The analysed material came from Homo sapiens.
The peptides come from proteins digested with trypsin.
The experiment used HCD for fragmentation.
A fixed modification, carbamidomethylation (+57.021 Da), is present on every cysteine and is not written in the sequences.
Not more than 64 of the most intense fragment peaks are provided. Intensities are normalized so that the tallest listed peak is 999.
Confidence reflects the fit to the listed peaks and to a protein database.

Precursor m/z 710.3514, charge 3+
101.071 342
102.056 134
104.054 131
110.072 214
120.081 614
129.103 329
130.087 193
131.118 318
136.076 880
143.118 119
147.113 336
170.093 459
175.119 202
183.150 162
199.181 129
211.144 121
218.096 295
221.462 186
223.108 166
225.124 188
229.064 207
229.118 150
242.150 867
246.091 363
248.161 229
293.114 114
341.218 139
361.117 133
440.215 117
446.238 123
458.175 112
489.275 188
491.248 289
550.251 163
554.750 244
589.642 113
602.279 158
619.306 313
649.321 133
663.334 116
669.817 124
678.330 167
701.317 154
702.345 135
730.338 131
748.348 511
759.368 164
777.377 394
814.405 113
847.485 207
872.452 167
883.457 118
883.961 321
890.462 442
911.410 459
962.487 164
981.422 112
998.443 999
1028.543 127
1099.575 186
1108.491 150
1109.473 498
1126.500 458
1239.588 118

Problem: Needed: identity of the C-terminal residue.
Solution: Residue: lysine (K).

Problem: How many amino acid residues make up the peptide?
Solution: 18 residues long.

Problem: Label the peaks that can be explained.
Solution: {"147.113": "y1", "248.161": "y2", "491.248": "y4", "748.348": "y6", "911.410": "y7", "998.443": "y8", "1126.500": "y9", "1239.588": "y10", "242.150": "b2", "341.218": "b3", "619.306": "b5", "777.377": "b7", "890.462": "b8", "129.103": "y1-H2O", "130.087": "y1-NH3", "730.338": "y6-H2O", "981.422": "y8-NH3", "1108.491": "y9-H2O", "1109.473": "y9-NH3", "554.750": "y9-H2O 2+", "225.124": "b2-NH3", "602.279": "b5-NH3", "702.345": "b6-H2O", "759.368": "b7-H2O", "872.452": "b8-H2O", "293.114": "internal YE", "101.071": "Q immonium", "102.056": "E immonium", "136.076": "Y immonium"}

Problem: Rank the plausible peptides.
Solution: LQVDYTGLIQSYEQNETK (near certain, 99%)